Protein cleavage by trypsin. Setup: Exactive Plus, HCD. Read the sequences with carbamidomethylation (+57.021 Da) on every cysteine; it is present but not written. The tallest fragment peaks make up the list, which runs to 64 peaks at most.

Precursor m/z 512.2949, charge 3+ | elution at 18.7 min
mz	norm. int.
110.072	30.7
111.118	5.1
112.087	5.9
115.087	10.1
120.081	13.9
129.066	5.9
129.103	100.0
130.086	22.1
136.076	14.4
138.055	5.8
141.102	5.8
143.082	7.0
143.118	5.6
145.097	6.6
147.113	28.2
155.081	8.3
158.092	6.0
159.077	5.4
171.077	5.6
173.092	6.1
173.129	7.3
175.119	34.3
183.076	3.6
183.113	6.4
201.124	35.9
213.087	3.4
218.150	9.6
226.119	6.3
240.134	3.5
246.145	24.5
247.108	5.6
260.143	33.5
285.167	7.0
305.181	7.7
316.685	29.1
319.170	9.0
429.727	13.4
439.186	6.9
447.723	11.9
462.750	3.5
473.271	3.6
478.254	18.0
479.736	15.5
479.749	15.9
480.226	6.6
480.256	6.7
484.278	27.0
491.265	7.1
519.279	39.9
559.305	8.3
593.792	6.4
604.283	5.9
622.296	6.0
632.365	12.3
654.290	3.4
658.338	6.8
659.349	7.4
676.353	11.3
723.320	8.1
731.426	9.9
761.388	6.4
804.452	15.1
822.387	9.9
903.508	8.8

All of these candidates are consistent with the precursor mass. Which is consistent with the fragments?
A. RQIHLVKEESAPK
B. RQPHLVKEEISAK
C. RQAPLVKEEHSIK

Answer B: RQPHLVKEEISAK.

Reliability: high
Peaks accounted for: 110.072 is immonium H | 112.087 is immonium R-NH3 | 129.103 is y1-H2O | 130.086 is y1-NH3 | 147.113 is y1 | 201.124 is y2-NH3 | 218.150 is y2 | 260.143 is b4++ | 285.167 is b2 | 305.181 is y3 | 316.685 is b5++ | 519.279 is b4 | 559.305 is b9++ | 632.365 is b5 | 658.338 is y6-H2O | 676.353 is y6 | 731.426 is b6 | 804.452 is y7 | 903.508 is y8